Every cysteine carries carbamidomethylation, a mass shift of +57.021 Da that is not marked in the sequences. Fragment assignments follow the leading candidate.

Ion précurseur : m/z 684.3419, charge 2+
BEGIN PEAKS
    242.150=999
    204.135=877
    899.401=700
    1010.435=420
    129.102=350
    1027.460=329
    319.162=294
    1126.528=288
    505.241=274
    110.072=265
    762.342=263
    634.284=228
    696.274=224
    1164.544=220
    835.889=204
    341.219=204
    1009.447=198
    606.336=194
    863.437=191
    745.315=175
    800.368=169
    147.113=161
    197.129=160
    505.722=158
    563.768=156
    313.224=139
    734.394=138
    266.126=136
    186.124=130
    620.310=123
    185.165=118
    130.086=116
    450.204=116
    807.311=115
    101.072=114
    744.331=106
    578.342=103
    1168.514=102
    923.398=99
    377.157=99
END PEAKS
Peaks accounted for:
147.113  y1 +K
204.135  y2 +G
319.162  y3 +D
505.241  y4 +W
634.284  y5 +E
762.342  y6 +Q
899.401  y7 +H
450.204  y7++
1027.460  y8 +Q
1126.528  y9 +V
563.768  y9++
620.310  y10++ +L
242.150  b3 +GAL
341.219  b4 +V
606.336  b6 +QH
734.394  b7 +Q
863.437  b8 +E
1164.544  b10 +WD
129.102  y1-H2O
130.086  y1-NH3
186.124  y2-H2O
744.331  y6-H2O
745.315  y6-NH3
1009.447  y8-H2O
1010.435  y8-NH3
505.722  y8-NH3++
101.072  a2
313.224  a4
578.342  a6
266.126  int QH
110.072  imm. H
Candidate peptides:
#1 GALVQHQEWDGK [very high, 99%]
Formula: C60H90N18O19; Intensity explained: 86%; Bond coverage: 10 of 11; Measured neutral mass: 1366.669 Da; Order taken from the database: G1-A2

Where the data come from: Taxon: Homo sapiens. Sample details: material: stimulated saliva; extract: LysC and trypsin digest; method: nano-LC C18 reversed phase, Q Exactive HF, top12 DDA HCD. Dissociation method: HCD.